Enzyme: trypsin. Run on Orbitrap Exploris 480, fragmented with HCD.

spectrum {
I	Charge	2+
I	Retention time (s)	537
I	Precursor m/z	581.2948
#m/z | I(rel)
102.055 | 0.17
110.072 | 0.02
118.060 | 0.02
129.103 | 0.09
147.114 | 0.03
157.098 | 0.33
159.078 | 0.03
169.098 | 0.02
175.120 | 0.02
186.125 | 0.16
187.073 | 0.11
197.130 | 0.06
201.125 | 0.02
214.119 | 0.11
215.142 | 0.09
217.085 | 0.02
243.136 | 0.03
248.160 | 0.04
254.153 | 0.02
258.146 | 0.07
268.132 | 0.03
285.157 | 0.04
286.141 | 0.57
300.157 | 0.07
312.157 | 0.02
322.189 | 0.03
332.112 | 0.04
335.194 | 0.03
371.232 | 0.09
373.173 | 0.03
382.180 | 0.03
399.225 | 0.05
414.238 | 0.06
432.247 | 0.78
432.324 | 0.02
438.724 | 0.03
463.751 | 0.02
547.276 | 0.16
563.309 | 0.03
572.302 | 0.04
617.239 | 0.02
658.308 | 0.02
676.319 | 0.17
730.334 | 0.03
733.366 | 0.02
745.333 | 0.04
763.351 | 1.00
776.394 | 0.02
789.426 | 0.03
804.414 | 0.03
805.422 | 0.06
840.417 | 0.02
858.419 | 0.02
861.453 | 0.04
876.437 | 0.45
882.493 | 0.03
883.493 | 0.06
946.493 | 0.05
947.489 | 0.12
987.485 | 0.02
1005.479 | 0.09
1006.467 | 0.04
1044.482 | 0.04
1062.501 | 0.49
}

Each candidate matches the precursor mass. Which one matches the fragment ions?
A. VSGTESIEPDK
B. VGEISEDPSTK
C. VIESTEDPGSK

B
b and y ions matched: 2 for A, 16 for B and 2 for C.

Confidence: 0.90
Annotation: y1 = 147.114; y2 = 248.160; y3 = 335.194; y4 = 432.247; y5 = 547.276; y6 = 676.319; y7 = 763.351; y7^2 = 382.180; y8 = 876.437; y8^2 = 438.724; y9 = 1005.479; y10 = 1062.501; b2 = 157.098; b3 = 286.141; b4 = 399.225; b7 = 730.334; y4-H2O = 414.238; y6-H2O = 658.308; y7-H2O = 745.333; y7-H2O^2 = 373.173; y8-H2O = 858.419; y10-H2O = 1044.482; b3-H2O = 268.132; a2 = 129.103; a3 = 258.146; a4 = 371.232; internal GE-CO = 159.078; internal GE = 187.073; internal IS = 201.125; internal EI-CO = 215.142; internal SE = 217.085; internal EI = 243.136; internal GEI = 300.157; internal SED = 332.112; imm. E = 102.055